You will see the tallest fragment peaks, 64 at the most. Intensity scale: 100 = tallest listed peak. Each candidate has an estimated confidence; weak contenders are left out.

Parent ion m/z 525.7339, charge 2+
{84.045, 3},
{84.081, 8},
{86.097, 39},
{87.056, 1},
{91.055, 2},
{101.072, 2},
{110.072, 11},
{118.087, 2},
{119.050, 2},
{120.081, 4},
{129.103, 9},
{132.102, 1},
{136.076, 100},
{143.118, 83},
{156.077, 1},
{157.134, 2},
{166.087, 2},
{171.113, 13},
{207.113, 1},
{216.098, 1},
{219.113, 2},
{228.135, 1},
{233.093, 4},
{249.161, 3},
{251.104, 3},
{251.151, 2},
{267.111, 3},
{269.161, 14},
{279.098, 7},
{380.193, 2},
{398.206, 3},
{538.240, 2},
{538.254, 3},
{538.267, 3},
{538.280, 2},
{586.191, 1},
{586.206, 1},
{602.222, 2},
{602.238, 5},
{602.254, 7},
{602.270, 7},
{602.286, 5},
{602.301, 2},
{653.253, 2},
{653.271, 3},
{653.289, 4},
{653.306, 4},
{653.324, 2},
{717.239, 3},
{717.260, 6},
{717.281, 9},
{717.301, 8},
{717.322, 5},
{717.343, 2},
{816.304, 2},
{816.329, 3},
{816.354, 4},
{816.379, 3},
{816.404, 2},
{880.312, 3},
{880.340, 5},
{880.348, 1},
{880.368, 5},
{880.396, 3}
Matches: {"GLYDGM[Oxidation]EHL": "99%"}
Modifications: oxidation on M6
Chemical formula: C45H67N11O16S
Calculated mass: 1049.4488 Da
Precursor mass error: +4.2 ppm
Share of listed intensity explained: 68%
Cleavages seen: 6 of 8
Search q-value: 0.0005
Species: Homo sapiens
Measured neutral mass: 1049.453 Da
Fragment annotation:
{84.045, 3} (E-H2O immonium),
{84.081, 8} (none),
{86.097, 39} (L/I immonium),
{87.056, 1} (none),
{91.055, 2} (none),
{101.072, 2} (none),
{110.072, 11} (H immonium),
{118.087, 2} (none),
{119.050, 2} (none),
{120.081, 4} (none),
{129.103, 9} (none),
{132.102, 1} (y1),
{136.076, 100} (Y immonium),
{143.118, 83} (a2),
{156.077, 1} (none),
{157.134, 2} (none),
{166.087, 2} (none),
{171.113, 13} (b2),
{207.113, 1} (none),
{216.098, 1} (none),
{219.113, 2} (none),
{228.135, 1} (none),
{233.093, 4} (none),
{249.161, 3} (none),
{251.104, 3} (int(YD-CO)),
{251.151, 2} (y2-H2O),
{267.111, 3} (none),
{269.161, 14} (y2),
{279.098, 7} (int(YD)),
{380.193, 2} (y3-H2O),
{398.206, 3} (y3),
{538.240, 2} (none),
{538.254, 3} (none),
{538.267, 3} (none),
{538.280, 2} (none),
{586.191, 1} (none),
{586.206, 1} (none),
{602.222, 2} (none),
{602.238, 5} (none),
{602.254, 7} (y5),
{602.270, 7} (none),
{602.286, 5} (none),
{602.301, 2} (none),
{653.253, 2} (b6),
{653.271, 3} (none),
{653.289, 4} (y6-CH4SO),
{653.306, 4} (none),
{653.324, 2} (none),
{717.239, 3} (none),
{717.260, 6} (none),
{717.281, 9} (y6),
{717.301, 8} (none),
{717.322, 5} (none),
{717.343, 2} (none),
{816.304, 2} (none),
{816.329, 3} (none),
{816.354, 4} (y7-CH4SO),
{816.379, 3} (none),
{816.404, 2} (none),
{880.312, 3} (none),
{880.340, 5} (none),
{880.348, 1} (y7),
{880.368, 5} (none),
{880.396, 3} (none)

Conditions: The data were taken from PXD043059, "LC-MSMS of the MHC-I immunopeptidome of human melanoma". Species of origin: Homo sapiens. Experimental condition: extract: MHC class I immunoprecipitated peptides. The peptides went into the measurement without being digested by a protease. MS/MS acquired on orbitrap.